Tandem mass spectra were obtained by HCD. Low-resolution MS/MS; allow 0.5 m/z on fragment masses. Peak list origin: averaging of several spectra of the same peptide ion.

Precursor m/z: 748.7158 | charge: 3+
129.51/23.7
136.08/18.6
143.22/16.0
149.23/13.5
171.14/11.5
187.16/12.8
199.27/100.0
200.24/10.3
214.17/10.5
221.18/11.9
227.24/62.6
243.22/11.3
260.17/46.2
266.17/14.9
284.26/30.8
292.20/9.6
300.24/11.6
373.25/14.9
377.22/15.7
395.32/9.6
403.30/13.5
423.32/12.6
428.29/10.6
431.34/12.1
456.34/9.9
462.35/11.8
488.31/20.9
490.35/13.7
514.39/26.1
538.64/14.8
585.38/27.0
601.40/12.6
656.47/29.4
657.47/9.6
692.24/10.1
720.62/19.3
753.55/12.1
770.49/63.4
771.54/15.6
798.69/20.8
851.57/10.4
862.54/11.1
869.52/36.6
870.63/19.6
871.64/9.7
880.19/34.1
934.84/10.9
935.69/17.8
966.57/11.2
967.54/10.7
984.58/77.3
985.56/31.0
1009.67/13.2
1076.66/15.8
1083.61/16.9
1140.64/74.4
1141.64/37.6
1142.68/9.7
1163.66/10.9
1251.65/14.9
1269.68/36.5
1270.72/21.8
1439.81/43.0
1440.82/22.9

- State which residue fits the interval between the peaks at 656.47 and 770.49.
  Between the peaks lies a gap of 114.02, matching asparagine (N), for which the residue mass is 114.04.

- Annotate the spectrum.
  284.26 y2; 514.39 y4; 585.38 y5; 656.47 y6; 770.49 y7; 869.52 y8; 984.58 y9; 1083.61 y10; 1140.64 y11; 1269.68 y12; 692.24 y13²⁺; 1439.81 y14; 720.62 y14²⁺; 798.69 y16²⁺; 880.19 y17²⁺; 1009.67 y19²⁺; 227.24 b2; 862.54 b8; 266.17 y2-H2O; 395.32 y3-H2O; 851.57 y8-H2O; 966.57 y9-H2O; 1251.65 y12-H2O; 199.27 a2; 136.08 imm(Y); 657.47 y6 isotope; 771.54 y7 isotope; 870.63 y8 isotope; 985.56 y9 isotope; 1141.64 y11 isotope; 1270.72 y12 isotope; 1440.82 y14 isotope

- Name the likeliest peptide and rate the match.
  IIMQYGVGLEGVDVNAATEHK
P(correct): 99%

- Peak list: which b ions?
  b2 and b8.

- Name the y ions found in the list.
  y2, y4, y5, y6, y7, y8, y9, y10, y11, y12, y13, y14, y16, y17 and y19.

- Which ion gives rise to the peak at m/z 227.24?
  Peak at m/z 227.24, assigned b2: the first 2 residues (II), charge 1+.